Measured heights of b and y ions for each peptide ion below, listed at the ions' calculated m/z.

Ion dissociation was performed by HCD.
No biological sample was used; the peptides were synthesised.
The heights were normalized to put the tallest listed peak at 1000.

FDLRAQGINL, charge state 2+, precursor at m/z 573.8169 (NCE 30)
132.102; 150 = y1
246.145; 730 = y2
263.103; 190 = b2
359.229; 30 = y3
366.195; 20 = b6^2
376.187; 20 = b3
394.706; 100 = b7^2
416.250; 20 = y4
451.248; 60 = b8^2
508.270; 180 = b9^2
532.288; 90 = b4
603.325; 80 = b5
731.383; 340 = b6
771.447; 40 = y7
788.405; 570 = b7
884.531; 80 = y8
901.489; 1000 = b8
999.558; 80 = y9
1015.532; 260 = b9

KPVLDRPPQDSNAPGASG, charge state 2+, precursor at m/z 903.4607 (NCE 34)
163.071; 60 = y2
226.155; 80 = b2
234.108; 40 = y3
291.130; 40 = y4
325.223; 90 = b3
388.183; 1000 = y5
438.307; 70 = b4
459.220; 110 = y6
553.334; 70 = b5
573.817; 40 = b10^2
617.333; 20 = b11^2
674.354; 160 = b12^2
709.436; 170 = b6
709.873; 230 = b13^2
758.399; 40 = b14^2
786.910; 100 = b15^2
806.488; 10 = b7
822.429; 130 = b16^2
839.413; 10 = y17^2
865.945; 50 = b17^2
1031.600; 30 = b9
1097.486; 60 = y12
1146.627; 150 = b10
1253.587; 50 = y13
1347.702; 70 = b12
1368.614; 30 = y14
1418.739; 150 = b13
1481.698; 20 = y15

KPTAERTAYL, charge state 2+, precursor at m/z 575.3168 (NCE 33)
132.102; 40 = y1
226.155; 170 = b2
295.165; 60 = y2
428.238; 40 = b8^2
509.769; 90 = b9^2
511.269; 270 = y9^2
623.351; 50 = y5
752.394; 60 = y6
823.431; 210 = y7
855.468; 30 = b8
924.479; 470 = y8
1018.532; 10 = b9
1021.531; 1000 = y9